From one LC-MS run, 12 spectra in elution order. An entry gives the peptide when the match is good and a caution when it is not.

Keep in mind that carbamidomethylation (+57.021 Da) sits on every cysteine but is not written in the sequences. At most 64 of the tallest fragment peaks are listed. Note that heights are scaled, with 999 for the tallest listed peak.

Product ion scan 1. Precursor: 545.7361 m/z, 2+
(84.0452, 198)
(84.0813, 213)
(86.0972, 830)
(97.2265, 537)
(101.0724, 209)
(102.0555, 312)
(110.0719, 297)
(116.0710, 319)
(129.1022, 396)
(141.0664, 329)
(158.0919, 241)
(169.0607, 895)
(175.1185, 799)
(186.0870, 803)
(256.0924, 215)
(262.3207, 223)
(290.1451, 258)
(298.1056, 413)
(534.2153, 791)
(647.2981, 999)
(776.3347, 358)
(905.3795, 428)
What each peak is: 647.30 -> y5; 169.06 -> b2-NH3; 86.10 -> L/I immonium; 186.09 -> b2; 175.12 -> y1; 534.22 -> y4; 905.38 -> y7; 298.11 -> b3-NH3; 776.33 -> y6; 102.06 -> E immonium; 290.15 -> y2; 158.09 -> a2; 84.05 -> E-H2O immonium
Assignment: ANEEIDEDR
Match probability: 99%
Other candidates: -
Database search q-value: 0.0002

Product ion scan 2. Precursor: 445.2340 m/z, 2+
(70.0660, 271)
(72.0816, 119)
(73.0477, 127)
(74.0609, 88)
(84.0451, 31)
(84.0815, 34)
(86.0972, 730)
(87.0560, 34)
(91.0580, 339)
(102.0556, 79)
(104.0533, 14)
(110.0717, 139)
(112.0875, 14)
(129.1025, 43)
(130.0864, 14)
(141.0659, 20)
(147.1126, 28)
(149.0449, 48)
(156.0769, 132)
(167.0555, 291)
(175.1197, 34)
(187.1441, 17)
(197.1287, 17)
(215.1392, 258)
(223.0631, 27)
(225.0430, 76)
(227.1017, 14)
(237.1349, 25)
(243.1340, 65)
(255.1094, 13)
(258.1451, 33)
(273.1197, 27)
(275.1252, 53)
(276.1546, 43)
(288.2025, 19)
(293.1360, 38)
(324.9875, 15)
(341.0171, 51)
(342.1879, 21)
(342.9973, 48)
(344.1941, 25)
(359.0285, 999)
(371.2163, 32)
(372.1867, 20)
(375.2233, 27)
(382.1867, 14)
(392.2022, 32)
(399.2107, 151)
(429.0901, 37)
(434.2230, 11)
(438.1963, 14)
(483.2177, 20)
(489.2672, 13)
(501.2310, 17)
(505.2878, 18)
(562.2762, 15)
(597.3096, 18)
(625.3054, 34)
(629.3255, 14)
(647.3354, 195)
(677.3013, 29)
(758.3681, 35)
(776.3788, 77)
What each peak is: 86.10 -> L/I immonium; 215.14 -> a2; 647.34 -> y6; 72.08 -> V immonium; 74.06 -> T immonium; 102.06 -> E immonium; 776.38 -> y7; 243.13 -> b2; 276.15 -> y2; 129.10 -> y1-H2O; 758.37 -> y7-H2O; 87.06 -> N immonium; 84.08 -> K-NH3 immonium; 258.15 -> y2-H2O; 84.05 -> E-H2O immonium; 147.11 -> y1; 273.12 -> GTN internal; 375.22 -> y3; 372.19 -> GTNV internal; 629.33 -> y6-H2O; 130.09 -> y1-NH3; 489.27 -> y4; 255.11 -> GTN-H2O internal
Assignment: LEGTNVEK
Match probability: 99%
Other candidates: -
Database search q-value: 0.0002

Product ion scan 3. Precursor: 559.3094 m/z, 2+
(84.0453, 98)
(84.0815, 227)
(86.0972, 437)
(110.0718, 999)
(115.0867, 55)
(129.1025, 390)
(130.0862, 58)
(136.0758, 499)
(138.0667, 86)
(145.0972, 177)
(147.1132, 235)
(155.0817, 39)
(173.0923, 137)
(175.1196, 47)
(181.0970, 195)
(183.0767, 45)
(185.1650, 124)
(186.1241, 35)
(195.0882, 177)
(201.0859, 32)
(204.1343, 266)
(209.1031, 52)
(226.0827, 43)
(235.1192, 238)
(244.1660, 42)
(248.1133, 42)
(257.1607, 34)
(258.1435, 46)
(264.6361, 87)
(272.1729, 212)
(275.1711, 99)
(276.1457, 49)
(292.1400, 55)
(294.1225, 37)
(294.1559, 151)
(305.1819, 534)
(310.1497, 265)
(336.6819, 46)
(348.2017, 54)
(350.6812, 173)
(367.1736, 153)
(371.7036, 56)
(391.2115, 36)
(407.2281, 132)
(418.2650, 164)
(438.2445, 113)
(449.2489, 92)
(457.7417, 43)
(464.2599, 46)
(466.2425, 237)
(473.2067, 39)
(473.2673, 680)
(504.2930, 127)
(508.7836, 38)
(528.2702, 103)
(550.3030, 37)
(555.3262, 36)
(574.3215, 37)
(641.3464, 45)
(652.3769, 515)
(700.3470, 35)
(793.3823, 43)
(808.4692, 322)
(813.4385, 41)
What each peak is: 110.07 -> H immonium; 473.27 -> y9++; 305.18 -> y3; 652.38 -> y6; 86.10 -> L/I immonium; 129.10 -> y1-H2O; 808.47 -> y8; 204.13 -> y2; 310.15 -> b3; 235.12 -> PH internal; 466.24 -> b5; 147.11 -> y1; 84.08 -> K-NH3 immonium; 145.10 -> a2; 195.09 -> HG internal; 350.68 -> b7++; 418.27 -> y4; 367.17 -> b4; 294.16 -> HGV internal; 173.09 -> b2; 407.23 -> b8++; 438.24 -> a5; 449.25 -> PHIT internal; 130.09 -> y1-NH3; 292.14 -> b3-H2O; 348.20 -> PHI internal; 209.10 -> AH internal; 464.26 -> y9-H2O++; 457.74 -> b9++; 813.44 -> b8; 155.08 -> b2-H2O; 508.78 -> y10++; 550.30 -> p-H2O++; 391.21 -> HGVP internal; 555.33 -> y5; 700.35 -> b7; 186.12 -> y2-H2O
Assignment: TAHGVPHITGK
Match probability: 99%
Other candidates: -
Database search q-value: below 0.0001

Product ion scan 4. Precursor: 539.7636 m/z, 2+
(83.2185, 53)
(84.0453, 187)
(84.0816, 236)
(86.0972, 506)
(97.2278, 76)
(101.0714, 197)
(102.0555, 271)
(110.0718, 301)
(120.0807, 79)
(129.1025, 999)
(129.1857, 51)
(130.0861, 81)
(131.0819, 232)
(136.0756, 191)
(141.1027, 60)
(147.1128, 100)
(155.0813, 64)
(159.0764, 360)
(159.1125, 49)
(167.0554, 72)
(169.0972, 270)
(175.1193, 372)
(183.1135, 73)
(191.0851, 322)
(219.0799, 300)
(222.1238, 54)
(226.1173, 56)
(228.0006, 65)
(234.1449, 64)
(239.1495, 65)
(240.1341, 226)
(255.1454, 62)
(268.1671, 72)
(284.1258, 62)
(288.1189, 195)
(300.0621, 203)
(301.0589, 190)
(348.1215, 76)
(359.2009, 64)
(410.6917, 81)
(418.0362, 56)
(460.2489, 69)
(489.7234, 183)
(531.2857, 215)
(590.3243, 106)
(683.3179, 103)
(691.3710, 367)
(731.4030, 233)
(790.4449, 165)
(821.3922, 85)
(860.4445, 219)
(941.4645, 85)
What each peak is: 86.10 -> L/I immonium; 175.12 -> y1; 191.09 -> a2; 219.08 -> b2; 102.06 -> E immonium; 731.40 -> y7; 860.44 -> y8; 531.29 -> y5; 84.05 -> E-H2O immonium; 348.12 -> b3; 460.25 -> y4; 155.08 -> b2-CH4SO; 359.20 -> y3; 284.13 -> b3-CH4SO; 255.15 -> y2-NH3
Assignment: M(ox)AESLATSPR
Match probability: 99%
Other candidates: -
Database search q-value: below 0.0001
Looks chimeric with: SAEVTASGSIR, charge 2, m/z 539.28; its peaks: 159.08 -> b2; 288.12 -> b3; 590.32 -> y6; 691.37 -> y7; 790.44 -> y8

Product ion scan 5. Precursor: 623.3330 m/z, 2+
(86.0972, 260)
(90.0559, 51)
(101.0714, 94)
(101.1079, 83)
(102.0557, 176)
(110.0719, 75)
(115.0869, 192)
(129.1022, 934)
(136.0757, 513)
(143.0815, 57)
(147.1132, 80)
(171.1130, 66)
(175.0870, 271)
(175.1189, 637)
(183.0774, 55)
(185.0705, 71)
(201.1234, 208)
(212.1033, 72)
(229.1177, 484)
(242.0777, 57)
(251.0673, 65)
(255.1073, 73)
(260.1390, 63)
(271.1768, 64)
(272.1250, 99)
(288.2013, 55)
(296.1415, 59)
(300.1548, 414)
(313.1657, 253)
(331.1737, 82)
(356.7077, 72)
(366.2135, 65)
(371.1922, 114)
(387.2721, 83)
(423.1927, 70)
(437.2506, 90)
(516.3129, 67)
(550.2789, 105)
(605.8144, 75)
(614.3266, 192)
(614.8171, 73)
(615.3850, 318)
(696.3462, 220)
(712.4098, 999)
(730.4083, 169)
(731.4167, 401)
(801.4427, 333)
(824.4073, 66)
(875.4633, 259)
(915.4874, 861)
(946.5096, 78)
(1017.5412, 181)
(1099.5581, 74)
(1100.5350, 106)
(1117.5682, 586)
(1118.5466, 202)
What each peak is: 712.41 -> y7; 175.12 -> y1; 136.08 -> Y immonium; 229.12 -> b2; 300.15 -> b3; 201.12 -> a2; 614.33 -> p-H2O++; 1017.54 -> y10; 102.06 -> E immonium; 371.19 -> b4; 272.13 -> EAA internal; 101.07 -> Q immonium; 946.51 -> y9; 614.82 -> p-NH3++; 356.71 -> y7++
Assignment: VEAAYPAAQAVR
Match probability: 90%
Other candidates: -
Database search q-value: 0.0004

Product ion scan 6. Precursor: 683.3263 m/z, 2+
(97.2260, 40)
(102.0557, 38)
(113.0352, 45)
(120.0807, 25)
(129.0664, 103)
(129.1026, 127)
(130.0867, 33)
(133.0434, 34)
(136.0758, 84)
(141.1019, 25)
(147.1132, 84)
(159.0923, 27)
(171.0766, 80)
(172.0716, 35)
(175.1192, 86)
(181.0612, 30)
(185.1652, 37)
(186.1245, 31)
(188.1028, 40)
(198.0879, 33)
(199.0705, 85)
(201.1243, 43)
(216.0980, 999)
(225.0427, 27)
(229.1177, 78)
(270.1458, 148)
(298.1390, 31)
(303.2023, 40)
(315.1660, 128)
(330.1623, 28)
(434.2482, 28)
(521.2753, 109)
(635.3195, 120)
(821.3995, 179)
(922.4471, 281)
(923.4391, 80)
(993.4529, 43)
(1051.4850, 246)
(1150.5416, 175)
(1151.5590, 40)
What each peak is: 216.10 -> b2; 922.45 -> y8; 1051.49 -> y9; 821.40 -> y7; 315.17 -> b3; 129.10 -> y1-H2O; 635.32 -> y6; 521.28 -> y5; 199.07 -> b2-NH3; 147.11 -> y1; 229.12 -> VE internal; 201.12 -> VE-CO internal; 188.10 -> a2; 303.20 -> y3; 102.06 -> E immonium; 198.09 -> b2-H2O; 130.09 -> y1-NH3; 298.14 -> b3-NH3; 434.25 -> y4; 159.09 -> W immonium
Assignment: TNVETWNSMGVK
Match probability: 99%
Other candidates: -
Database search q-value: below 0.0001

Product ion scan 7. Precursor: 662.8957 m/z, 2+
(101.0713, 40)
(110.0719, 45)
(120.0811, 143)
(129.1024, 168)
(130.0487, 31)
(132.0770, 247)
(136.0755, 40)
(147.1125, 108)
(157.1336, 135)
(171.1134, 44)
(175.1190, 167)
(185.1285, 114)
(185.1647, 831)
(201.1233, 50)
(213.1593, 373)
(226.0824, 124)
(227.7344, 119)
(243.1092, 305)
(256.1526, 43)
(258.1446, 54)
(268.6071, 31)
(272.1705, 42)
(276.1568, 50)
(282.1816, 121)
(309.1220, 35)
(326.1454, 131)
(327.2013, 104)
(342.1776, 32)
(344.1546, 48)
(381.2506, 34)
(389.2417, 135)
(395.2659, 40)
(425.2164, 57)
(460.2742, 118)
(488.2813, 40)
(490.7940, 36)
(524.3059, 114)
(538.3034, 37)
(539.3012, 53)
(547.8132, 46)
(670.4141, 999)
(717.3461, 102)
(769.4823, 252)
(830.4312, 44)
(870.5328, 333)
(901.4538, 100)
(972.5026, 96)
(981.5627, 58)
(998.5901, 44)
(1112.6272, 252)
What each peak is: 670.41 -> y6; 185.16 -> a2; 213.16 -> b2; 870.53 -> y8; 243.11 -> NQ internal; 769.48 -> y7; 1112.63 -> y10; 129.10 -> y1-H2O; 389.24 -> y3; 157.13 -> LA-CO internal; 326.15 -> NQT-H2O internal; 282.18 -> PLA internal; 460.27 -> y4; 524.31 -> PLALE internal; 185.13 -> LA internal; 147.11 -> y1; 327.20 -> b3; 981.56 -> y9-NH3; 258.14 -> y2-H2O; 201.12 -> TV internal; 276.16 -> y2; 344.15 -> NQT internal; 547.81 -> y10-H2O++; 998.59 -> y9; 101.07 -> Q immonium; 395.27 -> PLAL internal; 538.30 -> b5-H2O; 490.79 -> y9-H2O++; 381.25 -> VPLA internal; 342.18 -> VNQ internal
Assignment: IVNQTVPLALEK
Match probability: 99%
Other candidates: -
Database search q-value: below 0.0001

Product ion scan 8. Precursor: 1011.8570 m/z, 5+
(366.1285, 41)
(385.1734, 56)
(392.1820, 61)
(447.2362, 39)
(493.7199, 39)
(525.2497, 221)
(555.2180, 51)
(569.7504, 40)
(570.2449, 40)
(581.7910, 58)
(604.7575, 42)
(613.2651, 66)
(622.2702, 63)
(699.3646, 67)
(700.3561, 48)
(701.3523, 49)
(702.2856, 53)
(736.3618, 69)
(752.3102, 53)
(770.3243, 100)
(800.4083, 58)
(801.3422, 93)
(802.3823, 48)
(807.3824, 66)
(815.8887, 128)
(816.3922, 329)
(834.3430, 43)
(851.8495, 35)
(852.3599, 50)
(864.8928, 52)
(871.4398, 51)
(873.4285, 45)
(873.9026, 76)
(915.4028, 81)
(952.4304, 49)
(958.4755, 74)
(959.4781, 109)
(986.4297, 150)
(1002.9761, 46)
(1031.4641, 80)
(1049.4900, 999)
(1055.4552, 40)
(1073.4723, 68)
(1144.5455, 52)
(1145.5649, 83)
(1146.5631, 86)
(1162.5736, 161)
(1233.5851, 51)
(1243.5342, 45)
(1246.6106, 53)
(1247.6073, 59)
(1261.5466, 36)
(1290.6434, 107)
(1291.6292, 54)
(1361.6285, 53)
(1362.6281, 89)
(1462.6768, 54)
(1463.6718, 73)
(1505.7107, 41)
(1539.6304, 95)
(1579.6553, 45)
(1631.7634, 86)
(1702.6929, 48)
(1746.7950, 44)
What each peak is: no assignments
Assignment: no peptide assigned
Several fragments fit a peptide of similar m/z: IYDPATDTWSATGPMAAPR, charge 2, m/z 1010.98; its peaks: 392.18 -> b3; 699.36 -> y7; 800.41 -> y8; 871.44 -> y9; 958.48 -> y10

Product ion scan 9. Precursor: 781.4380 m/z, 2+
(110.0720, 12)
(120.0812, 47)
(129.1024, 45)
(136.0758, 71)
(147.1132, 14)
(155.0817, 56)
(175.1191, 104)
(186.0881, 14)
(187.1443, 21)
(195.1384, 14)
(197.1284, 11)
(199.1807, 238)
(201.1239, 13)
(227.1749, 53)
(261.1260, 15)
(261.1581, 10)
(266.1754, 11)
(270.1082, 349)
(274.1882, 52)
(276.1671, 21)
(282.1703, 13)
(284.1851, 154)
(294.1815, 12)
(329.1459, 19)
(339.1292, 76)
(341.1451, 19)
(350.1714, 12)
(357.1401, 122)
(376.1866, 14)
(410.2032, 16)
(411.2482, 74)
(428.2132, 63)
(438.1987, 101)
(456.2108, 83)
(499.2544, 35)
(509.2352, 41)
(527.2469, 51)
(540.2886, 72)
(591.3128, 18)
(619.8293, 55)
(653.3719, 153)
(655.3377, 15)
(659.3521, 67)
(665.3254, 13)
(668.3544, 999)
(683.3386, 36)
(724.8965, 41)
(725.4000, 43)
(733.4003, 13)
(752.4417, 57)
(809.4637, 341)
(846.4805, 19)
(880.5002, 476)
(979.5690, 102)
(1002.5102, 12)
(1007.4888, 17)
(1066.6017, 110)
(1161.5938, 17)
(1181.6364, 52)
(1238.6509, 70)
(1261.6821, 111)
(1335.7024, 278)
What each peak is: 668.35 -> y13++; 880.50 -> y8; 270.11 -> PGD internal; 809.46 -> y7; 1335.70 -> y13; 199.18 -> a2; 653.37 -> y5; 357.14 -> PGDS internal; 1066.60 -> y10; 175.12 -> y1; 979.57 -> y9; 456.21 -> PGDSV internal; 411.25 -> y3; 540.29 -> y4; 1238.65 -> y12; 659.35 -> y13-H2O++; 752.44 -> y6; 155.08 -> PG internal; 619.83 -> y12++; 227.17 -> b2; 1181.64 -> y11; 274.19 -> y2; 527.25 -> PGDSVA internal; 725.40 -> y14++ isotope; 724.90 -> y14++; 591.31 -> y11++; 110.07 -> H immonium
Assignment: ILPGDSVAGVLEHVR
Match probability: 99%
Other candidates: -
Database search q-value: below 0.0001

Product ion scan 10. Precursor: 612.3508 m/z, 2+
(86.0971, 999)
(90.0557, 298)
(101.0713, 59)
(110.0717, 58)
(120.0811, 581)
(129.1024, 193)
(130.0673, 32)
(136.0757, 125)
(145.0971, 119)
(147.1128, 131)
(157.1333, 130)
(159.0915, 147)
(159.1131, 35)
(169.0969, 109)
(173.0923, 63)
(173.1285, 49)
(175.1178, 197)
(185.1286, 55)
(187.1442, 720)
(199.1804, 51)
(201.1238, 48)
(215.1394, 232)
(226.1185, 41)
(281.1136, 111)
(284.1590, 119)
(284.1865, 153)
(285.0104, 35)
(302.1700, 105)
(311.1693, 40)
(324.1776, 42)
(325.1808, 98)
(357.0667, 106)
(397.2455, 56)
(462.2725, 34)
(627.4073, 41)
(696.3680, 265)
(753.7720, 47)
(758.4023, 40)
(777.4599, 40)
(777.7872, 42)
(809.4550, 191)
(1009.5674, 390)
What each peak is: 86.10 -> L/I immonium; 187.14 -> a2; 120.08 -> F immonium; 1009.57 -> y9; 696.37 -> y6; 215.14 -> b2; 175.12 -> y1; 809.46 -> y7; 284.16 -> b3-H2O; 302.17 -> b3; 397.25 -> b4-H2O; 173.13 -> IS-CO internal; 201.12 -> IS internal; 462.27 -> y4
Assignment: TISLISFSTVR
Match probability: 99%
Other candidates: -
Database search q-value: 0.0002

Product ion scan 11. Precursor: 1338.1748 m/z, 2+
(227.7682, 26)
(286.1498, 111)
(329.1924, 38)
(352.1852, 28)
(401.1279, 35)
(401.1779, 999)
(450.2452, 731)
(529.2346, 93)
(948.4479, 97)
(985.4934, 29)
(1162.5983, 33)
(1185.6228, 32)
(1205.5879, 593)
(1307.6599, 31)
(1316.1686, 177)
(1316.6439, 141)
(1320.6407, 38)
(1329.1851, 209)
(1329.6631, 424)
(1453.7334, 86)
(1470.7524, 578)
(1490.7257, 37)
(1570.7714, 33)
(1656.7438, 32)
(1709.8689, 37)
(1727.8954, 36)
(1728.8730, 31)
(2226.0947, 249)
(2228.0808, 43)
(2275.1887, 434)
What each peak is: 401.18 -> b3; 450.25 -> y4; 1205.59 -> y13; 1470.75 -> b14; 2275.19 -> y24; 1329.66 -> p-NH3++; 2226.09 -> b23; 286.15 -> b2; 948.45 -> y10; 529.23 -> b5; 1453.73 -> b14-NH3; 1490.73 -> y16; 1709.87 -> b17-H2O; 1727.90 -> b17; 1185.62 -> b11
Assignment: REDGAPVFLSLGLDVGTPGGTADAFGR
Match probability: 90%
Other candidates: -
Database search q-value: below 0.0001

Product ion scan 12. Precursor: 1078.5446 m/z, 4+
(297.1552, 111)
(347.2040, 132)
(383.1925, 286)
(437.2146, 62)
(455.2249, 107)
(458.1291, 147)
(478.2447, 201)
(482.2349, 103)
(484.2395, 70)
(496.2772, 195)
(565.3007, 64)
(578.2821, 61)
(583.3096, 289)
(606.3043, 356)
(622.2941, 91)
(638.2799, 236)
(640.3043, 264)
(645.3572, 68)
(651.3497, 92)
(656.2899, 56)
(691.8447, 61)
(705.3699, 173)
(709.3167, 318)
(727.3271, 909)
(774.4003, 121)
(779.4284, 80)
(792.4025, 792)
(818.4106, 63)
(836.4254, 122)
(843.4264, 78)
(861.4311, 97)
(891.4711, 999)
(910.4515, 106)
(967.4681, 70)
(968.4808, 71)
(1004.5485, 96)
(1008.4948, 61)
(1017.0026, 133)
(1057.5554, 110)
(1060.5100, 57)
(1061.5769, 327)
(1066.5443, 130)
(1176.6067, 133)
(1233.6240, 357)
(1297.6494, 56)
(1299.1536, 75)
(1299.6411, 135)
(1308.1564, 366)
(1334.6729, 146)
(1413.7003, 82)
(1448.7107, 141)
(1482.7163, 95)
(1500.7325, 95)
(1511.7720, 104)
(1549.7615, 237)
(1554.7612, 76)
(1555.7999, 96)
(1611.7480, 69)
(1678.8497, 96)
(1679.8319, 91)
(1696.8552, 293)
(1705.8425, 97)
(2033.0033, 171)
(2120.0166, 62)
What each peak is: 891.47 -> y8; 792.40 -> y7; 1308.16 -> y26++; 1233.62 -> y12; 606.30 -> y5; 1061.58 -> y10; 1696.86 -> b17; 583.31 -> PGVELS internal; 383.19 -> PGVE internal; 640.30 -> b7; 1549.76 -> y15; 478.24 -> y4; 496.28 -> PGVEL internal; 705.37 -> y6; 2033.00 -> y20; 1334.67 -> y13; 1448.71 -> y14; 1299.64 -> y26-NH3++; 1176.61 -> y11; 1017.00 -> y20++; 347.20 -> y3; 836.43 -> b9; 297.16 -> PQA internal; 455.22 -> PQAGT internal; 482.23 -> b5; 1705.84 -> y17; 1004.55 -> y9; 1678.85 -> b17-H2O; 1482.72 -> b15-H2O; 1500.73 -> b15; 622.29 -> b7-H2O; 1679.83 -> b17-NH3; 1413.70 -> b14; 1299.15 -> y26-H2O++; 968.48 -> y19++; 484.24 -> PTEGV internal; 645.36 -> PVSFTL internal; 818.41 -> b9-H2O; 2120.02 -> y21; 1008.49 -> y20-NH3++; 1060.51 -> y21++
Assignment: GQPQAGTPVSFTLESPVPGVELSPTEGVTNTGDGIVSVQMTAR
Match probability: 90%
Other candidates: -

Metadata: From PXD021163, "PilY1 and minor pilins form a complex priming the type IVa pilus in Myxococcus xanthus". Derived from Myxococcus xanthus DK 1622. The study asks how PilY1 and four minor pilins contribute to type IVa pilus extension in Myxococcus xanthus. Label-free proteomics was used on whole-cell extracts of cells grown on CTT agar and on pull-downs of tagged PilY1.3 or PilW3 against tagged GFP controls, to find interaction partners within the pilus machine. The sample: strain: DK1622 derivative. Digestion enzyme: trypsin. Instrument of acquisition: Q Exactive.